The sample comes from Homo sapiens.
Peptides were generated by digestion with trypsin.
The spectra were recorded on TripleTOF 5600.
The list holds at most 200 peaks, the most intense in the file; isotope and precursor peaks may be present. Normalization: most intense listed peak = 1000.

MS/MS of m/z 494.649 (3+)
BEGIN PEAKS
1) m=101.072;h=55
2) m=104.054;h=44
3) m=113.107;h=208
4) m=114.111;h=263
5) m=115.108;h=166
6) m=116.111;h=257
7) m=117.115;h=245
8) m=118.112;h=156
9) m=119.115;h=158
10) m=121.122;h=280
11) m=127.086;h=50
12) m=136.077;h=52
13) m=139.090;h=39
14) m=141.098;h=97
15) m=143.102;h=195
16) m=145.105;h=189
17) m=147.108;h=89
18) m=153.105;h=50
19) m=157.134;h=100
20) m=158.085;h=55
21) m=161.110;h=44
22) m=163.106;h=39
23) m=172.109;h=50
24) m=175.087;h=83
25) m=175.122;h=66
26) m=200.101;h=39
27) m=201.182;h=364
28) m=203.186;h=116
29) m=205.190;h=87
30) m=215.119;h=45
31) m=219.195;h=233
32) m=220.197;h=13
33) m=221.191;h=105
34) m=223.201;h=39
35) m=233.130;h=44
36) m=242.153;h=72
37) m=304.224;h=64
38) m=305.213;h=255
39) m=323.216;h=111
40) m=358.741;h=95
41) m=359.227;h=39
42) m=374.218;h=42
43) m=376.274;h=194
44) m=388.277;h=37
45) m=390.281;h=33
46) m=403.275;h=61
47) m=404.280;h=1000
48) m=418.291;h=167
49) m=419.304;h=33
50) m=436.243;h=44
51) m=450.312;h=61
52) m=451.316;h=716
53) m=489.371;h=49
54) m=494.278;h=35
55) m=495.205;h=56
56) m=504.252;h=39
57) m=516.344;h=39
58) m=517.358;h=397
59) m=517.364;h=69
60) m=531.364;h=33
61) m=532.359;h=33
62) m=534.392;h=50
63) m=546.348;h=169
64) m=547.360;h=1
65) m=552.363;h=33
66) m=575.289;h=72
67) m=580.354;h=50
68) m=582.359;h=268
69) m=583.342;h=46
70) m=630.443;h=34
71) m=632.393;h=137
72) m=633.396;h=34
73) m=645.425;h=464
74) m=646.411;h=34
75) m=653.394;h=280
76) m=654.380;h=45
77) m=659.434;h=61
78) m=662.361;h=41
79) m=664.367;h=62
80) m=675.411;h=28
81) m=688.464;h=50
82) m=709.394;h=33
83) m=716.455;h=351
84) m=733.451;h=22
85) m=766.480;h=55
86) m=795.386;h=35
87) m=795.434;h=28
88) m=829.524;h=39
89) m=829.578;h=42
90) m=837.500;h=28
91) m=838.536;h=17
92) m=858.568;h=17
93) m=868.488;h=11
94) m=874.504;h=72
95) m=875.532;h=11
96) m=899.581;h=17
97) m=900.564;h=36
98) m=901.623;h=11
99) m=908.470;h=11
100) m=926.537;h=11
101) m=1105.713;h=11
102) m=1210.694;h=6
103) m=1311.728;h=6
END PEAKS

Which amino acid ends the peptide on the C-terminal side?
K, that is, lysine.

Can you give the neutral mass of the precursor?
By the relation M = (m/z − 1.00728) × 3, M is 1480.925 Da.

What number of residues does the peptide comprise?
8 residues in total.

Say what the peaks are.
451.32 y1+, 582.36 y2+, 653.39 y3+, 766.48 y4+, 404.28 b1+, 517.36 b2+, 645.43 b3+, 716.46 b4+, 489.37 a2+, 688.46 a4+, 104.05 Imm-M, 305.21 whole tag, 113.11 tag reporter, 114.11 tag reporter, 115.11 tag reporter, 116.11 tag reporter, 117.12 tag reporter, 118.11 tag reporter, 119.12 tag reporter, 121.12 tag reporter

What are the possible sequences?
[iTRAQ8plex]-VIQALAMK[iTRAQ8plex]
Probability: 0.99